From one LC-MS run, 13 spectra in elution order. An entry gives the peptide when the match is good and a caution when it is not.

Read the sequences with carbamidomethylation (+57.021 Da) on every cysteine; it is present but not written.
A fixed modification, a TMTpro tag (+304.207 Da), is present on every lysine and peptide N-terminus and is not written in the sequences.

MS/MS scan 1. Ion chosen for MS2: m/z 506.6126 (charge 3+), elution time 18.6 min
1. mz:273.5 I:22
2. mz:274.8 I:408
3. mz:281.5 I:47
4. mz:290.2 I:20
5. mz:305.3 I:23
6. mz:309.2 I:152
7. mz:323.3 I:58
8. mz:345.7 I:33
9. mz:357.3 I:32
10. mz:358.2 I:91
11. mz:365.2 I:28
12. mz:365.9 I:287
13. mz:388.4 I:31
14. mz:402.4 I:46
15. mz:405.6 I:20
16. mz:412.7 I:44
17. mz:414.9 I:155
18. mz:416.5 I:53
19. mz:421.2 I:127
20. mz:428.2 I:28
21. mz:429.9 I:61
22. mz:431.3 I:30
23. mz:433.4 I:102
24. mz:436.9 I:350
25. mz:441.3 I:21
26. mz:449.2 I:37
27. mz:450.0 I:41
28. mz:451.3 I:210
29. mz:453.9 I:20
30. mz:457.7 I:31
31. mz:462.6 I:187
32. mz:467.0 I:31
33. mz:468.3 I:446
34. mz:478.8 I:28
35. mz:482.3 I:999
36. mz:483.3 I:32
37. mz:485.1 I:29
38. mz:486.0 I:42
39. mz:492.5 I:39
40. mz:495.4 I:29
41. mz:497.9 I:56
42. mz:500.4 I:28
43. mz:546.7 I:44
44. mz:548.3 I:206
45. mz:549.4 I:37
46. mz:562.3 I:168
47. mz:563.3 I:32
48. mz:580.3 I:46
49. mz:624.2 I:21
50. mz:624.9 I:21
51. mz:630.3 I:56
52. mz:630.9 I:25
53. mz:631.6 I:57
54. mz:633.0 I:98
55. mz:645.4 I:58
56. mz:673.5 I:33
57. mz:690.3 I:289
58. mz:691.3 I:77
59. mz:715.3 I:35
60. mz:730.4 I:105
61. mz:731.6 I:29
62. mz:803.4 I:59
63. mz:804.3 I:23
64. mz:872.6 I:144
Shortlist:
1) QEQLS[Phospho]PK 90%
Precursor error: +0.8 ppm | Intensity explained: 46% | Observed mass: 1516.816 Da | Order taken from the database: Q1-E2
Marked peaks:
274.8	y2++
436.9	b5-H3PO4++
690.3	b3
365.9	y4-H3PO4++
451.3	y1
548.3	y2
562.3	b2
414.9	y4++
309.2	y3-H3PO4++
730.4	y4-H3PO4
433.4	b1 or y1-H2O
358.2	y3++
691.3	b3 13C
803.4	b4
549.4	y2 13C
715.3	y3
563.3	b2 13C
731.6	y4-H3PO4 13C
478.8	y5++
804.3	b4 13C

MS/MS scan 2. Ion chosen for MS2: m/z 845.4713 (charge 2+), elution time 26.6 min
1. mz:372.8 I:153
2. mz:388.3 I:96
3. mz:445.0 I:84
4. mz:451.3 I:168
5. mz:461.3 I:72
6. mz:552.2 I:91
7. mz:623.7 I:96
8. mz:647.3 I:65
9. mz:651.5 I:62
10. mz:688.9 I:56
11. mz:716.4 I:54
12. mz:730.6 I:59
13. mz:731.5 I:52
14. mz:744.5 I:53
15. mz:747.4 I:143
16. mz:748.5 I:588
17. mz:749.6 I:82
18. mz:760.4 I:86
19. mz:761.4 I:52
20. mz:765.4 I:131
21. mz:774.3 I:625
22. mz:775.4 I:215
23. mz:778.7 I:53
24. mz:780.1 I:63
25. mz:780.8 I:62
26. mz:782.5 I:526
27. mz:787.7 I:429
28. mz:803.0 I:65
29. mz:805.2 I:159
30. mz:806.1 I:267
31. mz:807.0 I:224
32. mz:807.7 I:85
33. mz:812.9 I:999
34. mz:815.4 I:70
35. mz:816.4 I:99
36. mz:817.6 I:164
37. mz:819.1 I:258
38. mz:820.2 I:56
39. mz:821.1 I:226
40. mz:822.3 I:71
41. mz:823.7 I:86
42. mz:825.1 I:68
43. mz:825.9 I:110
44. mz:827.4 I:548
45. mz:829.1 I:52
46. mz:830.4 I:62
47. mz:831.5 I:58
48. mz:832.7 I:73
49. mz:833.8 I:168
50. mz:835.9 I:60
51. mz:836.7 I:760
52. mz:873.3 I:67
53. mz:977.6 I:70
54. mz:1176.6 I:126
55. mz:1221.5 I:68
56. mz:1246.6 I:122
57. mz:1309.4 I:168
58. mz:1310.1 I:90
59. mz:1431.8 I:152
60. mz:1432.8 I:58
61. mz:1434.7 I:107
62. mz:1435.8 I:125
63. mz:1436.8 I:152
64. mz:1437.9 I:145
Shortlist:
1) RWQS[Phospho]PVTK 90%
Precursor error: +1.2 ppm | Intensity explained: 22% | Observed mass: 1688.928 Da | Order taken from the database: Q3-S4
Marked peaks:
836.7	precursor-H2O++
748.5	y4
451.3	y1
817.6	y5-H3PO4
747.4	a3
552.2	y2
749.6	y4 13C
461.3	b1
1221.5	b7-H2O
647.3	b2
651.5	y3
730.6	y4-H2O

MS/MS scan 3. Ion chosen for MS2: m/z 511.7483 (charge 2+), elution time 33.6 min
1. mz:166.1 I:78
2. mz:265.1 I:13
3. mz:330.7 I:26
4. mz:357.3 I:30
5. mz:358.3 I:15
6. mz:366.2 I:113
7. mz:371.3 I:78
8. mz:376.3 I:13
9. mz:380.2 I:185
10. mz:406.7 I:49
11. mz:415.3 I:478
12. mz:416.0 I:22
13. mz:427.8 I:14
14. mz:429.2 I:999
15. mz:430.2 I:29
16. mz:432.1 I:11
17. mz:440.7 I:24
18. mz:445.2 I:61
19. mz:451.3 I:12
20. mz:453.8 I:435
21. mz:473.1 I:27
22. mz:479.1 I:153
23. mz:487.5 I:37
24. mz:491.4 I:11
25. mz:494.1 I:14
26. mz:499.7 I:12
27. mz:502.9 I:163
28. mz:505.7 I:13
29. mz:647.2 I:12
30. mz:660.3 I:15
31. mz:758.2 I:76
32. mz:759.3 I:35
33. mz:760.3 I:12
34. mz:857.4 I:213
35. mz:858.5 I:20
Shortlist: unknown
Observed mass: 1021.482 Da

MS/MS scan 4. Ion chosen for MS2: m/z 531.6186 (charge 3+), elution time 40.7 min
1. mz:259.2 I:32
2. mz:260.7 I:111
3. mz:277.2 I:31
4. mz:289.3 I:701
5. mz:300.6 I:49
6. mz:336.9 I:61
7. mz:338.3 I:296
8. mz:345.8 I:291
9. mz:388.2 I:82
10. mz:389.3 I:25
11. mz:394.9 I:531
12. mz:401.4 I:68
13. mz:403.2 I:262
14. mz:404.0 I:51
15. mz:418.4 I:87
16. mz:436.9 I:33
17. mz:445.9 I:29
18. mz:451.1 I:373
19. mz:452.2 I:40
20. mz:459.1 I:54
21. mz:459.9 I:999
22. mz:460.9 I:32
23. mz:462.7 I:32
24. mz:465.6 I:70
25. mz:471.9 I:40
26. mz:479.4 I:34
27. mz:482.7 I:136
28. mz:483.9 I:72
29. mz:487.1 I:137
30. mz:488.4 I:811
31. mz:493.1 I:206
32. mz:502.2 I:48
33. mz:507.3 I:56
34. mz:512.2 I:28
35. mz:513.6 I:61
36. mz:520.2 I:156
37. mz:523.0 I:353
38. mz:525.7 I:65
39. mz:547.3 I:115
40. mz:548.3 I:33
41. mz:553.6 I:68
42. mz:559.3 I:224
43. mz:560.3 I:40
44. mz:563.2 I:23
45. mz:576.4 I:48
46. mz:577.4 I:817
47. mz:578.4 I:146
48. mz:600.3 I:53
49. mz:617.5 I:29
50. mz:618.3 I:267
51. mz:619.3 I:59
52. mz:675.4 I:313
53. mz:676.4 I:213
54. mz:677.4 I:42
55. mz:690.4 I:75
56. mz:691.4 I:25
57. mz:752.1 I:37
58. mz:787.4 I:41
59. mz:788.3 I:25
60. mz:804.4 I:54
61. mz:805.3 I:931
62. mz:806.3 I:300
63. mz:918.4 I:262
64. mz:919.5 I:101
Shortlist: unknown
Observed mass: 1591.834 Da

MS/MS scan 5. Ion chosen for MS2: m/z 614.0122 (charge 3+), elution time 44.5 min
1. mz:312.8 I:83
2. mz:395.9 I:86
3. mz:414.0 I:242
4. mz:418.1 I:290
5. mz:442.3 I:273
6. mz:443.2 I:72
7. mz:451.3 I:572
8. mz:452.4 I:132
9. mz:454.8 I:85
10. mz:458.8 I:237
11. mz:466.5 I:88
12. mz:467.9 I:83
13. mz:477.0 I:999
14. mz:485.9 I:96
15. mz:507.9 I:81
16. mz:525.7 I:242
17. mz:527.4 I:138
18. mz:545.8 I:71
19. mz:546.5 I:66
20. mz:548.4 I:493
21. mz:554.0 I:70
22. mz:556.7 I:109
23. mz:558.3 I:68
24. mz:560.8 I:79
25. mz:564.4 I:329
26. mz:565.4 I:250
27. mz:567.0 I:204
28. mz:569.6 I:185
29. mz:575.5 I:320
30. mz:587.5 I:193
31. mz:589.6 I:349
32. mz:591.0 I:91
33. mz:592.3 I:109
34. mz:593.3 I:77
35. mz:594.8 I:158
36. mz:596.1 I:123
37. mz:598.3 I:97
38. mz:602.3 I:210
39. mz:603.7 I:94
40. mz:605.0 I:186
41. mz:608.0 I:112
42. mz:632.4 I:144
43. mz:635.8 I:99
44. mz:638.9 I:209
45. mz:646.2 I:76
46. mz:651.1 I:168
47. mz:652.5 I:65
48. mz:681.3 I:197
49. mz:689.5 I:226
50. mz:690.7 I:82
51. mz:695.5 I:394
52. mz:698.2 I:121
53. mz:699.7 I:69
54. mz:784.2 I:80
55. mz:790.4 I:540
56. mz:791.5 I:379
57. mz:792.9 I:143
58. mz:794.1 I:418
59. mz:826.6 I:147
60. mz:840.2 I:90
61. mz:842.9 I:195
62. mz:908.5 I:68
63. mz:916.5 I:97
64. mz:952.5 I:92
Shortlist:
1) IGTLHGS[Phospho]PELK 85%
Precursor error: -0.3 ppm | Intensity explained: 45% | Observed mass: 1839.015 Da | Order taken from the database: I1-L4, P8-E9
Marked peaks:
477.0	b7-H3PO4++
451.3	y1
790.4	y4
548.4	a3
695.5	b10++
564.4	y2
442.3	b6++
525.7	b7++ or b8-H3PO4++
414.0	b5++
689.5	b4
638.9	b9++
826.6	b5
527.4	y7-H3PO4++
452.4	y1 13C
952.5	b7-H3PO4
395.9	y4++
507.9	y6++
646.2	b10-H3PO4++
558.3	b3-H2O
546.5	y2-H2O

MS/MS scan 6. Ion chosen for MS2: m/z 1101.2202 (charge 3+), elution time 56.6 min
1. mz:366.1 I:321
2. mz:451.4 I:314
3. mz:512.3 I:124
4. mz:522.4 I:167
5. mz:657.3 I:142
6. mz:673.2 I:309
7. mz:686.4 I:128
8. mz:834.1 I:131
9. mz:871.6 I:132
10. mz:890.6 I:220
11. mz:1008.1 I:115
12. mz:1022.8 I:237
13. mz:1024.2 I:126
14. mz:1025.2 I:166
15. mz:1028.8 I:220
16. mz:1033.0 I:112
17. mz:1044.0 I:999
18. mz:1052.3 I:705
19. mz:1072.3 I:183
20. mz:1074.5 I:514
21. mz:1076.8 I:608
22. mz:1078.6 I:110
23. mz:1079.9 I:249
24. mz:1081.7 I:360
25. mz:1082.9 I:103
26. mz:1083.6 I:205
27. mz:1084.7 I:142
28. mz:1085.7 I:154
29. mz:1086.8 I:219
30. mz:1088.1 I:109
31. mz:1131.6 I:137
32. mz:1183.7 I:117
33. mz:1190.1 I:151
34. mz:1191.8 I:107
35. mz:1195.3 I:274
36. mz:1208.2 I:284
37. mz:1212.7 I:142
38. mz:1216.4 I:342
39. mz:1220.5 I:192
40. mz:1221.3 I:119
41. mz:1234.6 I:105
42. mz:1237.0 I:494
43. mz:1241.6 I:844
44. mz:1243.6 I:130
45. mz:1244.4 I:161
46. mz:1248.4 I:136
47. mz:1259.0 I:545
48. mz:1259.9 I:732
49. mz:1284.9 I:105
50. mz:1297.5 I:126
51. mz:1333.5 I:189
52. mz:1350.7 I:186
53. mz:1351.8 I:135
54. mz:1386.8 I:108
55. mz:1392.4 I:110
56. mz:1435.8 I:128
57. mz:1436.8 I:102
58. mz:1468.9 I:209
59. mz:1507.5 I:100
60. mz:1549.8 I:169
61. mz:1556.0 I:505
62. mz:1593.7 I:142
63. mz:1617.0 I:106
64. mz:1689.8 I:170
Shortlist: no confident match
Observed mass: 3300.639 Da

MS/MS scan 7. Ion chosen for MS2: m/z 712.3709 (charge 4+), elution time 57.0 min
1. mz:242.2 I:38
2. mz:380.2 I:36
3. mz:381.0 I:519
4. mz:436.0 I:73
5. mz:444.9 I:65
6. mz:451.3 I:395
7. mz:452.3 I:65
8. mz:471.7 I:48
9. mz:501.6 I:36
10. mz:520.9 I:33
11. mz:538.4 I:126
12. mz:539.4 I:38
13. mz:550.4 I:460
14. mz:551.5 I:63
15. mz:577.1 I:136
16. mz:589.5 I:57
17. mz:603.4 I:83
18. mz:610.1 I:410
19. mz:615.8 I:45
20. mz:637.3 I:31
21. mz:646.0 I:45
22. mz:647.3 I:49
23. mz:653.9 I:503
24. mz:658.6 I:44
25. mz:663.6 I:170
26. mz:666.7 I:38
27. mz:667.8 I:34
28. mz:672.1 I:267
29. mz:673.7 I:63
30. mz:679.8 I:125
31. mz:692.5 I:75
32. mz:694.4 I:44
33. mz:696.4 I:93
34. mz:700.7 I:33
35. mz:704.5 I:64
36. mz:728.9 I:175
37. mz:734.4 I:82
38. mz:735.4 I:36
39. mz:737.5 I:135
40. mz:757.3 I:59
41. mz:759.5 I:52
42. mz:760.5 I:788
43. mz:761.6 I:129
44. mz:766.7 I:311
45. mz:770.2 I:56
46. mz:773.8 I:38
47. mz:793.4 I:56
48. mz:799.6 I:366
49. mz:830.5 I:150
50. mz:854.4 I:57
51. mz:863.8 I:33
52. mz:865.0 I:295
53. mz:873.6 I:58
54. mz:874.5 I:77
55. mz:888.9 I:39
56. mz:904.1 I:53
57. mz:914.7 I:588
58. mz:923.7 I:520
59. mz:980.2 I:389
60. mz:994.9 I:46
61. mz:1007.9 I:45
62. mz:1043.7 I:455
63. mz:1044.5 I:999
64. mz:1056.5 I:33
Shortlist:
1) STSSAM[Oxidation]GGS[Phospho]HQDLSVIQPIVK 70%
2) STS[Phospho]SAM[Oxidation]GGSHQDLSVIQPIVK 10%
3) STSS[Phospho]AM[Oxidation]GGSHQDLSVIQPIVK 10%
4) ST[Phospho]SSAM[Oxidation]GGSHQDLSVIQPIVK 5%
Too few site-determining ions to place the modification firmly.
Observed mass: 2845.454 Da
Marked peaks (top candidate):
760.5	y4
914.7	b15-H2O++
923.7	b15++
381.0	y4++
550.4	y2
1043.7	b18-H3PO4++
451.3	y1
980.2	b16++
865.0	b14-H2O++
663.6	y3
830.5	b13++
761.6	y4 13C
603.4	b10-H3PO4++
452.3	y1 13C
551.5	y2 13C
904.1	y14-H3PO4++
994.9	b17-H3PO4++

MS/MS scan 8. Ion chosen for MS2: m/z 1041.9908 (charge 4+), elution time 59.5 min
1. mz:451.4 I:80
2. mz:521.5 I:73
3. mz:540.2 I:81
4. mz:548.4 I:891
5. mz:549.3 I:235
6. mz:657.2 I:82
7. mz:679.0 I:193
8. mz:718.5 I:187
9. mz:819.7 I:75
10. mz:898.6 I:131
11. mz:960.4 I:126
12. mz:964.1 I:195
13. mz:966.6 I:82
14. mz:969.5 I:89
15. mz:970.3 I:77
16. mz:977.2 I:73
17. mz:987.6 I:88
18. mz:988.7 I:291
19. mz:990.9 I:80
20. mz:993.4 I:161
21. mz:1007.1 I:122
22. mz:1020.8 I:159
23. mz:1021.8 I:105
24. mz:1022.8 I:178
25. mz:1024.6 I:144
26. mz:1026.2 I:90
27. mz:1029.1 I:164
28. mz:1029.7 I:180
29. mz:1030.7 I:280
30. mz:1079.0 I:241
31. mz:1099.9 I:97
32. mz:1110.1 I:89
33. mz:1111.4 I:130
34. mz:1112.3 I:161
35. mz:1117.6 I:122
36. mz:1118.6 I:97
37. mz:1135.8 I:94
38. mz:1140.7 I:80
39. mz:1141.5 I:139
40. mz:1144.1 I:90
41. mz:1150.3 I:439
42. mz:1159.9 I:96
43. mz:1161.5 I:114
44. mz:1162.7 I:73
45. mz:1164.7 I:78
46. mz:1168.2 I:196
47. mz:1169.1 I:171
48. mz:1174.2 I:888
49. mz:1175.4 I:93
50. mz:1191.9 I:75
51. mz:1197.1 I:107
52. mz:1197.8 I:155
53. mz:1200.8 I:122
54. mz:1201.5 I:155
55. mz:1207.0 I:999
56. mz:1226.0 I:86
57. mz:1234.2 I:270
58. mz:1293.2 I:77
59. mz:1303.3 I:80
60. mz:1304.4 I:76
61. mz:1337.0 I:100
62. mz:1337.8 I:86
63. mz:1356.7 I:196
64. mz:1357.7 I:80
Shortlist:
1) TDTTFHAYDSHTNTYYLQTFGHNT[Phospho]MDAVPK 30%
2) TDTTFHAYDSHTNTYYLQT[Phospho]FGHNTMDAVPK 30%
3) TDTTFHAYDSHTNT[Phospho]YYLQTFGHNTMDAVPK 10%
4) TDTTFHAYDSHTNTYY[Phospho]LQTFGHNTMDAVPK 10%
Too few site-determining ions to place the modification firmly.
Observed mass: 4163.934 Da
Marked peaks (top candidate):
1207.0	b28+++
548.4	y2
1150.3	b26+++
1030.7	b15++
549.3	y2 13C
1356.7	b9 or b20++
679.0	b9++
718.5	y4
1112.3	b16++
898.6	b13++
1161.5	y8-H3PO4
451.4	y1
1293.2	y19++
1162.7	y8-H3PO4 13C
521.5	b2

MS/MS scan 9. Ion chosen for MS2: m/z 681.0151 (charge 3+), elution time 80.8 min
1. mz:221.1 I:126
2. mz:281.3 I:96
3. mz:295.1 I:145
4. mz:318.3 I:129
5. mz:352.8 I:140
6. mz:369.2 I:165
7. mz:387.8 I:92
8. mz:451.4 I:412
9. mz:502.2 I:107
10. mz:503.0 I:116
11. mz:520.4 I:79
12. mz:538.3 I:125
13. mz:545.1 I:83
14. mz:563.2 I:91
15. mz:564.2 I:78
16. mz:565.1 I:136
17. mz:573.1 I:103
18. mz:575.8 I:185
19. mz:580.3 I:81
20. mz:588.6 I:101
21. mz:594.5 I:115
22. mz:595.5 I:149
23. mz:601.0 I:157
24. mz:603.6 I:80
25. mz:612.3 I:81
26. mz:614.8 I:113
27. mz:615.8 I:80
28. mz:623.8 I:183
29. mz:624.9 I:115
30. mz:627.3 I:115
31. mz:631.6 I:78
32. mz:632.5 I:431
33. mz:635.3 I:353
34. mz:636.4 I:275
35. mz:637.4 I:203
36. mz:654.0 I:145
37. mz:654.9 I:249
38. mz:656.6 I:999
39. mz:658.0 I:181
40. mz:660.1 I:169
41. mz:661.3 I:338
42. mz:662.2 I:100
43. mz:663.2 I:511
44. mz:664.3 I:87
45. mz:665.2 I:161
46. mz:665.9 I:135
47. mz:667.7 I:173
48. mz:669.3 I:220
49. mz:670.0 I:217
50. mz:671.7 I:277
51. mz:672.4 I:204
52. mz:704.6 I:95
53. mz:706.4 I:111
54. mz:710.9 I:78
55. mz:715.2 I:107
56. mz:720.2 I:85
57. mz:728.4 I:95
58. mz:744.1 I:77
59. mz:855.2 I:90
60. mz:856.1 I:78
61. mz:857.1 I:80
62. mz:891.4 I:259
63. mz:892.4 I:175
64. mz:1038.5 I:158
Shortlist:
1) IFYYFSNS[Phospho]PSK 85%
2) IFYYFS[Phospho]NSPSK 5%
Too few site-determining ions to place the modification firmly.
Precursor error: -1.0 ppm | Intensity explained: 22% | Observed mass: 2040.023 Da | Order taken from the database: I1-Y3, N7-S8
Marked peaks (top candidate):
451.4	y1
635.3	y3
891.4	b4
654.9	b8-H3PO4++
575.8	y7++
892.4	b4 13C
1038.5	b5
318.3	y3++
538.3	y2
502.2	y6++
728.4	b3
563.2	b6++

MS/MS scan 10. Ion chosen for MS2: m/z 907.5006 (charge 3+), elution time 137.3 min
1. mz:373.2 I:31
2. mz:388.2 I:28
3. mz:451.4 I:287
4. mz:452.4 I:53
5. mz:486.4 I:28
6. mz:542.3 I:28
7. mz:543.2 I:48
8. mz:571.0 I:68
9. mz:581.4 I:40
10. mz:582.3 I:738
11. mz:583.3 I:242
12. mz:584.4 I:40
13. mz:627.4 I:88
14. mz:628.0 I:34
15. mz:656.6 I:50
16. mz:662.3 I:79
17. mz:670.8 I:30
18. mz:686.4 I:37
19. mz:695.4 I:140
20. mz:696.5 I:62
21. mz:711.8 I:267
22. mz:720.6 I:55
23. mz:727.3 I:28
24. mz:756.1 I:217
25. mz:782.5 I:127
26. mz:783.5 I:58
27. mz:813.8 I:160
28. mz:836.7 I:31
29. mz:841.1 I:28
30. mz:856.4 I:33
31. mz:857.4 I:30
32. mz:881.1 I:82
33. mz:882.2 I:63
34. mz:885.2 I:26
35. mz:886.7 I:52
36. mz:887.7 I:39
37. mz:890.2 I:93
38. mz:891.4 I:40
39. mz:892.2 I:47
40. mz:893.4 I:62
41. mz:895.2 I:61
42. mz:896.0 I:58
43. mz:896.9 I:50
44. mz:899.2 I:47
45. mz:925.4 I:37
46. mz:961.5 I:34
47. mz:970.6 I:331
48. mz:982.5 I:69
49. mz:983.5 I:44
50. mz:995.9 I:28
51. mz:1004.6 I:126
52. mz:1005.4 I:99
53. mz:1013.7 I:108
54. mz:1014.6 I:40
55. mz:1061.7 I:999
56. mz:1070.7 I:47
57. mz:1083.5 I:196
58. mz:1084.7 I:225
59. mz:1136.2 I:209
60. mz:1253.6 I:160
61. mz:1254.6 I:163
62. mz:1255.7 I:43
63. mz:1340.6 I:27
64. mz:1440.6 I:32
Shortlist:
1) GYTSWAIGLSVADLAESIMK 99%
Precursor error: +1.8 ppm | Intensity explained: 46% | Observed mass: 2719.480 Da | Order taken from the database: G1-I7, G8-L9, V11-A12, A15-E16
Marked peaks:
582.3	y2
451.4	y1
711.8	b11-H2O++ or b11-NH3++
583.3	y2 13C
756.1	b12++
1083.5	b7
813.8	b13++
1253.6	b9
695.4	y3
782.5	y4
1004.6	y16++ or b17-H2O++
1013.7	b17++
627.4	b9++
982.5	y6
696.5	y3 13C
783.5	y4 13C
452.4	y1 13C
983.5	y6 13C
670.8	b10++
1340.6	b10

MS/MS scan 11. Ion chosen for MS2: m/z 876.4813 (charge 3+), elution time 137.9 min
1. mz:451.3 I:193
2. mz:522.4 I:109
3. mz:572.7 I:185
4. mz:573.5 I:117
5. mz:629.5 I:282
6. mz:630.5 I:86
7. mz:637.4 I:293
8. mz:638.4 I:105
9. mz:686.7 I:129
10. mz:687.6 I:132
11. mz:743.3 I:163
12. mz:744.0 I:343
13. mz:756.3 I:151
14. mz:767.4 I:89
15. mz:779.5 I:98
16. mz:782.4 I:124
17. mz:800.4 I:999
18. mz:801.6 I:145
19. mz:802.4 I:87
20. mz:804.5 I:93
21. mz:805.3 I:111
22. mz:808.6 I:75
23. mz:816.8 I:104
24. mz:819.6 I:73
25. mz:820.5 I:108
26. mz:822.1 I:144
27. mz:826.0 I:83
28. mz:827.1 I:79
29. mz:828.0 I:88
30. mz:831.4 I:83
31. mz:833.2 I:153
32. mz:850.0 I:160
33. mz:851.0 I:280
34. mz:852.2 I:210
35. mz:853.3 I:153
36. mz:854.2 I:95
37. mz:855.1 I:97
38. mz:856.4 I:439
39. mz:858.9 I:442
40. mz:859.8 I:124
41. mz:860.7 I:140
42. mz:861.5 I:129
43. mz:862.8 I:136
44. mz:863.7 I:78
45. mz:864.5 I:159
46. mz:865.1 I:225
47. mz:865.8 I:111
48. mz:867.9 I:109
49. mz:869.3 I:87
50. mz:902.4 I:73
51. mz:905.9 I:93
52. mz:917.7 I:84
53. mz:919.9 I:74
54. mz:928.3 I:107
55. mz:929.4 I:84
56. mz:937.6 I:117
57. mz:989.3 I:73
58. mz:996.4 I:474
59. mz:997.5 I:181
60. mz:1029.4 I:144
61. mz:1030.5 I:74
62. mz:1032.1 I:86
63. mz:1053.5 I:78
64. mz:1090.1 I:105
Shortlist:
1) EVYFMGLIDILTQYDAK 90%
Precursor error: +0.3 ppm | Intensity explained: 31% | Observed mass: 2626.422 Da | Order taken from the database: E1-I8, D9-L11
Marked peaks:
800.4	y4
996.4	b14++
637.4	y3
629.5	b8++
451.3	y1
801.6	y4 13C
1029.4	y6
782.4	y4-H2O
522.4	y2
928.3	y5
638.4	y3 13C
1053.5	b15++
1030.5	y6 13C

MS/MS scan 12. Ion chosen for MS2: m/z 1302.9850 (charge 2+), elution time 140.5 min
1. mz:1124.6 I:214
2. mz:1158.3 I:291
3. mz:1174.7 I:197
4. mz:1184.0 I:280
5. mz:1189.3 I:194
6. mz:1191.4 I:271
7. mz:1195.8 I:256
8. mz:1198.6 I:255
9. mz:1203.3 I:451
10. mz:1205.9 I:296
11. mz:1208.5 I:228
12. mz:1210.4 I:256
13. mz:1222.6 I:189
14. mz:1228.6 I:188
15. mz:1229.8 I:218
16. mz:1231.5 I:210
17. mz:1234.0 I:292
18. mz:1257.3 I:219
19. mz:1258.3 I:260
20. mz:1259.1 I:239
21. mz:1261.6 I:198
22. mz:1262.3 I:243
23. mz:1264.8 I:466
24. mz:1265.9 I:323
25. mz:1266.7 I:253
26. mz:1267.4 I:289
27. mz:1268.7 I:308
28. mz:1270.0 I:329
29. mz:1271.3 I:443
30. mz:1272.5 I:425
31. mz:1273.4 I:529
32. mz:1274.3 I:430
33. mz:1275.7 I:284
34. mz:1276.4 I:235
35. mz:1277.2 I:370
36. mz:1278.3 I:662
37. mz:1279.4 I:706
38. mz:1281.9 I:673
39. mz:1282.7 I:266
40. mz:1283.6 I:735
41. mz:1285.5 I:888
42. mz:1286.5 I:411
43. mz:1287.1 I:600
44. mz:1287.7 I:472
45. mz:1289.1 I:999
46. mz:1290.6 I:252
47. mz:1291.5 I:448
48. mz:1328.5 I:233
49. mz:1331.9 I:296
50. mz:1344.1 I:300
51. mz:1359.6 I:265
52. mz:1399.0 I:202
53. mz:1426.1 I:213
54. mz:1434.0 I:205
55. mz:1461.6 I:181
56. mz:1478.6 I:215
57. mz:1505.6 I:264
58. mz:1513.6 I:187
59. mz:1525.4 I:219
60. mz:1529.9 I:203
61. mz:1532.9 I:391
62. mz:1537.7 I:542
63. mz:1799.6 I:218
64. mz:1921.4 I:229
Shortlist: no reliable match
Observed mass: 2603.955 Da

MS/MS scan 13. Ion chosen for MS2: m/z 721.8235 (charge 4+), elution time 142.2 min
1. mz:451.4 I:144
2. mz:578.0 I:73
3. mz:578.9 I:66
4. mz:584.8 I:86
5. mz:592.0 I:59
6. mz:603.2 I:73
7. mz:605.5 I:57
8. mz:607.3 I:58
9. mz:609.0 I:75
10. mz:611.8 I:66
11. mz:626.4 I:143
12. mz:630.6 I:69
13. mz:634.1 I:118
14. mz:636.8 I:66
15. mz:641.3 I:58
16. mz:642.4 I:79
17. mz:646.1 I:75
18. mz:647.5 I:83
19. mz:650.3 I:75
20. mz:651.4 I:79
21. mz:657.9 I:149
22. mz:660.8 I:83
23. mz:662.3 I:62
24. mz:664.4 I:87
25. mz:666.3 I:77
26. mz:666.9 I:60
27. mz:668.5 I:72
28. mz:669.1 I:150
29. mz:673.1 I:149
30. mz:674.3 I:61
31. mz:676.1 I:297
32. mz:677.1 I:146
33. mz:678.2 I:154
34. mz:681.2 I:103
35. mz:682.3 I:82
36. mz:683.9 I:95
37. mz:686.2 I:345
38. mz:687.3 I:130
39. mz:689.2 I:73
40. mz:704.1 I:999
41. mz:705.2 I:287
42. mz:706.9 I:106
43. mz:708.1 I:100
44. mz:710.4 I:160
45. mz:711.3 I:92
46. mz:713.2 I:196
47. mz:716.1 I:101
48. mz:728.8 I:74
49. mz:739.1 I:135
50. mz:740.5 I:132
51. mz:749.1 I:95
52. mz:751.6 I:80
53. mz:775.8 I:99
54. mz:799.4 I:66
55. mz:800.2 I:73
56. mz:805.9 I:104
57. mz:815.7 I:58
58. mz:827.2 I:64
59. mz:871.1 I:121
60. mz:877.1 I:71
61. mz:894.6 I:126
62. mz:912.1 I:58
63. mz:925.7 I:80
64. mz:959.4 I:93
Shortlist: unknown
Observed mass: 2883.265 Da

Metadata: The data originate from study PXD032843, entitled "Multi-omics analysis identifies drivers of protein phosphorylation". The sample material stems from Mus musculus. Experimental condition: strain: Collaborative Cross strains (mixed in multiplex); material: kidney; treatment: fasted 6 hours; extract: Fe-NTA phosphopeptide enrichment; multiplexed samples: male and female mice of 58 Collaborative Cross strains plus pooled reference. The digest was prepared with Lys-C. Fragmentation type: CID. Fragments were measured at unit resolution, so match them within 0.5 m/z.